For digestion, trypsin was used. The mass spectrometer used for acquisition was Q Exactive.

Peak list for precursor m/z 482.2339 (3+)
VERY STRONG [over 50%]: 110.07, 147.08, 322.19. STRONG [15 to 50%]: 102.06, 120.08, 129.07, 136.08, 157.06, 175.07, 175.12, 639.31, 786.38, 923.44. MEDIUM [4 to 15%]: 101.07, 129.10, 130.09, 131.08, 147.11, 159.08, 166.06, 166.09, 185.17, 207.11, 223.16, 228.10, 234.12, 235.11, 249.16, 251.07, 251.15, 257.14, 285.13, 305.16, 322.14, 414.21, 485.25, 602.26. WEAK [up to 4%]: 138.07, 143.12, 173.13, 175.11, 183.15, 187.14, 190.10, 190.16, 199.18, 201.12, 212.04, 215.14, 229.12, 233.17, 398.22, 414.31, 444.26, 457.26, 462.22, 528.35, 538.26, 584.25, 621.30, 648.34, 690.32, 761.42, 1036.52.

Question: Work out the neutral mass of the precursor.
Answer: Take the m/z, subtract 1.00728, multiply what remains by 3, and you get 1443.680 Da.

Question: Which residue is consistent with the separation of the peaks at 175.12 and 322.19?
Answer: The interval measures 147.07 and matches phenylalanine (F), residue mass 147.07.

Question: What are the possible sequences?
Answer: {"SSAYIHFTTDFR": "99%"}

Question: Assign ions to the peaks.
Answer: y2 = 322.19, H immonium = 110.07, a2 = 147.08, Y immonium = 136.08, y6 = 786.38, F immonium = 120.08, b2 = 175.07, y7 = 923.44, y5 = 639.31, b2-H2O = 157.06, y1 = 175.12, internal AY-CO = 207.11, internal HF = 285.13, internal IH = 251.15, internal AY = 235.11, b3-H2O = 228.10, internal HF-CO = 257.14, internal SA-CO = 131.08, internal YIH = 414.21, internal IH-CO = 223.16, y2-NH3 = 305.16, internal SAY = 322.14, internal SA = 159.08, internal AYIH = 485.25, y7(2+) = 462.22, y4 = 538.26, y8 = 1036.52, internal IHF = 398.22, y5-H2O = 621.30